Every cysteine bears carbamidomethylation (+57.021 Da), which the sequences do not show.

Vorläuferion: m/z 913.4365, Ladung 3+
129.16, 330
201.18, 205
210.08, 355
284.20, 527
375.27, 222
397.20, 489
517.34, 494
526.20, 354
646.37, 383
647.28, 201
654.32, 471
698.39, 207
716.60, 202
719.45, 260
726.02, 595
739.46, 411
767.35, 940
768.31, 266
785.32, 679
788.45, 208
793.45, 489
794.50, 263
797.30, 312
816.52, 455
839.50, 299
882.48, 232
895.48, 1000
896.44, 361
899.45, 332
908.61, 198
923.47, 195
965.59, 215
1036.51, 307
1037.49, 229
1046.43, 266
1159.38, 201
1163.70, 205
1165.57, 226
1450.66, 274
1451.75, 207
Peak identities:
201.18	b(2)
375.27	y(3)
397.20	y(7)++
526.20	b(6)
646.37	y(6)
647.28	y(6) isotope
726.02	y(13)++
793.45	y(7)
794.50	y(7) isotope
899.45	b(9)
1036.51	y(9)
1037.49	y(9) isotope
1046.43	b(10)
1159.38	b(11)
1165.57	y(10)
1450.66	y(13)
1451.75	y(13) isotope
Proposed sequence: VTGNPGDEEFIEPSTENEFGLTSLR
ID confidence: 0.90
Elemental formula: C118H180N30O45 | Monoisotopic mass: 2737.2719 Da | Mass error: +5.8 ppm | Intensity explained: 37% | Backbone bonds with an ion: 11 of 24 | Protein match: Protein HEG homolog 1 (HEG1, Q9ULI3) | Residues: 387-411 | Precursor neutral mass: 2737.288 Da | Residues whose order the peaks leave open: V1-T2, G3-G6, D7-E9, P13-T15, N17-E18, G20-T22, S23-R25

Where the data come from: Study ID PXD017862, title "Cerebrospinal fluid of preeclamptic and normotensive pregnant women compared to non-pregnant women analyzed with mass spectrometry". The biological source of the sample is Homo sapiens. The study asks whether pregnancy-related proteins in cerebrospinal fluid are associated with preeclampsia. CSF collected at spinal anesthesia from preeclamptic women, normotensive pregnant women and non-pregnant women was compared by label-free proteomics. The sample: material: cerebrospinal fluid; clinical group: preeclampsia. The peptides result from digestion with trypsin. Note that the instrument was Orbitrap Fusion Lumos. MS2 resolution: low (0.5 m/z tolerance).